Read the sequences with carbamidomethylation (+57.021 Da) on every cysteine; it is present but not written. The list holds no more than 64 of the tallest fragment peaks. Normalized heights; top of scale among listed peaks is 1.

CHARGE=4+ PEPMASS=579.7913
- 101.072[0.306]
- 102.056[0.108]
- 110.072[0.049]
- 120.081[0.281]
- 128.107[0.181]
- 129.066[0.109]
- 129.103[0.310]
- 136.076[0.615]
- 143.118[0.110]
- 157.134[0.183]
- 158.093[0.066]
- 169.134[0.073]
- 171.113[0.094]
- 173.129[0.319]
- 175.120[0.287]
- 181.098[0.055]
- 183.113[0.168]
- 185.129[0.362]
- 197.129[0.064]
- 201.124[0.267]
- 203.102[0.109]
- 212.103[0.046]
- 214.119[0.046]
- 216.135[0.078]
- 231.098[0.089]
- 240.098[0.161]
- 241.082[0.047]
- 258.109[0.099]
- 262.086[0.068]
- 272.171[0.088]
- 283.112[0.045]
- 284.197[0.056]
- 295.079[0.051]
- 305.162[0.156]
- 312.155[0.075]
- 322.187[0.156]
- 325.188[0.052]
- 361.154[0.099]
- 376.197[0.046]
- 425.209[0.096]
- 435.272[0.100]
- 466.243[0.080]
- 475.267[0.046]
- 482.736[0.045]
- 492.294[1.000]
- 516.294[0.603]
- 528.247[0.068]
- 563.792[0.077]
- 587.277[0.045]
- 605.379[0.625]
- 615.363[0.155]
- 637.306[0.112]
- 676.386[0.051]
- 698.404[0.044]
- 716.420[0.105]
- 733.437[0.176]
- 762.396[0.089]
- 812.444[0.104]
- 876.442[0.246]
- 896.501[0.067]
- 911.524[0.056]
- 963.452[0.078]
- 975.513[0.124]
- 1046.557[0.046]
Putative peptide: VTEQESKPVQM[Oxidation]M[Oxidation]YQIGLFR (confidence 99%)
Chemical formula: C101H162N26O32S2
Calculated mass: 2315.1290 Da
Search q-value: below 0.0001
Stretches of unproven order: V1-T2, E3-Q10
Fragment matches:
y4+ 492.294
y5+ 605.379
imm Y 136.076
a2+ 173.129
imm Q 101.072
y1+ 175.120
imm F 120.081
b2+ 201.124
y6+ 733.437
b2-H2O+ 183.113
int EQ-H2O 240.098
y2-NH3+ 305.162
y2+ 322.187
b11++ 637.306
int IG-CO 143.118
int TE-CO 203.102
imm E 102.056
y3+ 435.272
int EQ 258.109
int IG 171.113
int TE 231.098
int SK 216.135
b10++ 563.792
b3-H2O+ 312.155
int PV-CO 169.134
y7+ 896.501
y1-NH3+ 158.093
int PV 197.129
int IGL 284.197
int PVQ 325.188
int M[Oxidation]M[Oxidation] 295.079
y4-NH3+ 475.267

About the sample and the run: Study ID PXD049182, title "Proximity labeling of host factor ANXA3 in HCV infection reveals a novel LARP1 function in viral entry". Sample details: organism: Homo sapiens; hepatitis C virus; strain: Huh7.5; material: cell lysate streptavidin pull-down; extract: biotinylated proteins, streptavidin enrichment, in-gel trypsin digest. Cleaved with trypsin. Acquired on Q Exactive with HCD.